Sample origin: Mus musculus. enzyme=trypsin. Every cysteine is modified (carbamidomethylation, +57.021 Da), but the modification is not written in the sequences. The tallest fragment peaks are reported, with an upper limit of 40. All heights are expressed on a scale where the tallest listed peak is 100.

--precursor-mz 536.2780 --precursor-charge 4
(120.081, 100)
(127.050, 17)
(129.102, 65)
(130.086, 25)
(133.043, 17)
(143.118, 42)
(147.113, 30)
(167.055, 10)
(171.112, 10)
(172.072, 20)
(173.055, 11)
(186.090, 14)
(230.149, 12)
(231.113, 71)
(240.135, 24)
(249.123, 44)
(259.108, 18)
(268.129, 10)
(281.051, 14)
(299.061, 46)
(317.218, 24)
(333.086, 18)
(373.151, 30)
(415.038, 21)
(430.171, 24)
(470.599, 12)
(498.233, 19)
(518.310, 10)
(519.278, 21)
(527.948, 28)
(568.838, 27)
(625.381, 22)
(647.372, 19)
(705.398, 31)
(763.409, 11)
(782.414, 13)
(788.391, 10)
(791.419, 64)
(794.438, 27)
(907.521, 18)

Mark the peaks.
120.081 [imm(F)], 129.102 [y1-H2O+], 130.086 [y1-NH3+], 133.043 [imm(C(cam))], 143.118 [internal-GL-CO], 147.113 [y1+], 171.112 [internal-GL], 172.072 [internal-NG], 173.055 [internal-GD], 230.149 [internal-TK], 249.123 [a2+], 259.108 [b2-H2O+], 317.218 [y3+], 333.086 [internal-GDC], 373.151 [b3-H2O+], 430.171 [b4-H2O+], 470.599 [y12+++], 518.310 [y9++], 519.278 [y5+], 527.948 [y14+++], 568.838 [y10++], 625.381 [y11++], 647.372 [y6+], 705.398 [y12++], 782.414 [y14-H2O++], 791.419 [y14++], 794.438 [y7+], 907.521 [y8+]

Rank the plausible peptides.
- EFNGLGDCLTKIFKSDGLK 99%

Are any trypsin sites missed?
Count: 2. Location: after K11 and K14.

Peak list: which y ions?
y1, y3, y5, y6, y7, y8, y9, y10, y11, y12 and y14.